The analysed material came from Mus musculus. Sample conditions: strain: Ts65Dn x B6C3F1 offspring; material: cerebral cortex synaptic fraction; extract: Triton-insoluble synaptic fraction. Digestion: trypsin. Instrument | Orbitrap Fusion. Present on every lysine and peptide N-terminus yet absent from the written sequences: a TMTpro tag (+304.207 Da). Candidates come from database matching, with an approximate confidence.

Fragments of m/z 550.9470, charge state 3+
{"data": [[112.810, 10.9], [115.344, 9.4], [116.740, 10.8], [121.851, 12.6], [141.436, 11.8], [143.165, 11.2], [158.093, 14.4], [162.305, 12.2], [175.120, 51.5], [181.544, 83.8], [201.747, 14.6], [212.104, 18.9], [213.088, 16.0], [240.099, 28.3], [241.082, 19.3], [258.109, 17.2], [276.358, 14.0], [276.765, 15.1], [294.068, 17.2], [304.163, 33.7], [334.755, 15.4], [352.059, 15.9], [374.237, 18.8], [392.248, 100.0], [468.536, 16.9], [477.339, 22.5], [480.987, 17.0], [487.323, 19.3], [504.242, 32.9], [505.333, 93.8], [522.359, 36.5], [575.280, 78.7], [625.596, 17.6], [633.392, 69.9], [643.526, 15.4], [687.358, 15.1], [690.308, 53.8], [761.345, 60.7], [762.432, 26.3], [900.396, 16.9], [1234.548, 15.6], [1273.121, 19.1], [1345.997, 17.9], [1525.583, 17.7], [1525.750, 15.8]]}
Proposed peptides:
1. SLQEQADAAEER (confidence 99%)
Chemical formula: C61[13C]7H112N18[15N]2O27 | Error: +0.6 ppm | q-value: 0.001 | Protein match: Tropomyosin 1, alpha (Tpm1, E9Q455) | Residues: 16-27 | Taxon: Mus musculus
Peak annotations:
158.09 y1-NH3
175.12 y1
240.10 internal QE-H2O
258.11 internal QE
304.16 y2
392.25 b1
477.34 a2
487.32 b2-H2O
504.24 y4
505.33 b2
575.28 y5
633.39 b3
690.31 y6
761.35 y7
762.43 b4